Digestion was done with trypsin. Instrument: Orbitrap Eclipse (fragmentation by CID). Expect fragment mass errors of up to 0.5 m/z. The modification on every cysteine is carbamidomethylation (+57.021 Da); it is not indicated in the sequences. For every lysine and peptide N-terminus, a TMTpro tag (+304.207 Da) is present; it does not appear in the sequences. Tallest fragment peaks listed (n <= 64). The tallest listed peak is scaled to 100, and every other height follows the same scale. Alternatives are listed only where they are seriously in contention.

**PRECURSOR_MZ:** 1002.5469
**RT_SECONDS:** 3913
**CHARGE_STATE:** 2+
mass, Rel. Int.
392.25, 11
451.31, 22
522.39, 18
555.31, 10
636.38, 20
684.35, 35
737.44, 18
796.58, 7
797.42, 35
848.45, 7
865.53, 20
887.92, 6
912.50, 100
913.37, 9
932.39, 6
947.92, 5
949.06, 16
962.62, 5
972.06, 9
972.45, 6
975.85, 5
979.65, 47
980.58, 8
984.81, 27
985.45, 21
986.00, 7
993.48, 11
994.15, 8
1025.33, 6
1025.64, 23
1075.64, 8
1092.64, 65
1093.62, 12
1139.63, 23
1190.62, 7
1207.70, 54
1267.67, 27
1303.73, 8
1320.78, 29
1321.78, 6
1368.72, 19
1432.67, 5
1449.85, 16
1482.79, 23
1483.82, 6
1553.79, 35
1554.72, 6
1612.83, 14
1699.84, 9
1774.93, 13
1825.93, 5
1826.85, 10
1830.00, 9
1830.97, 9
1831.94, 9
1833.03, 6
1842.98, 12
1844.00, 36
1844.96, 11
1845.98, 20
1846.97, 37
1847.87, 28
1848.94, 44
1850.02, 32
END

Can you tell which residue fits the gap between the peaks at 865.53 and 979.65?
The spacing of 114.12 matches asparagine (N), whose residue mass is 114.04.

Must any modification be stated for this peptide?
Nope.

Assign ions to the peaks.
mz,ion
392.25,b1
451.31,y1
522.39,y2
555.31,b2
636.38,y3
684.35,b3
737.44,y4
797.42,b4
848.45,y5-NH3
865.53,y5
912.50,b5
913.37,b5 iso1
962.62,y6-NH3
979.65,y6
980.58,y6 iso1
993.48,prec-H2O^2
1025.64,b6
1075.64,y7-NH3
1092.64,y7
1093.62,y7 iso1
1139.63,b7
1190.62,y8-NH3
1207.70,y8
1267.67,b8
1303.73,y9-NH3
1320.78,y9
1321.78,y9 iso1
1368.72,b9
1432.67,y10-NH3
1449.85,y10
1482.79,b10
1483.82,b10 iso1
1553.79,b11
1554.72,b11 iso1
1612.83,y11

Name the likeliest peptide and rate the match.
SYEIDLNQTNAK
Reliability: near certain, 99%
Alternative assignments: none

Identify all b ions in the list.
b1, b2, b3, b4, b5, b6, b7, b8, b9, b10 and b11.

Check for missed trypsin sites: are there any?
No.

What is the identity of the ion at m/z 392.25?
For m/z 392.25, the assignment is b1: the first residue (S), charge 1+.

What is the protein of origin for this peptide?
Histone protein Lsr2 (KY5_3897, A0A291QBT4), residues 30 to 41.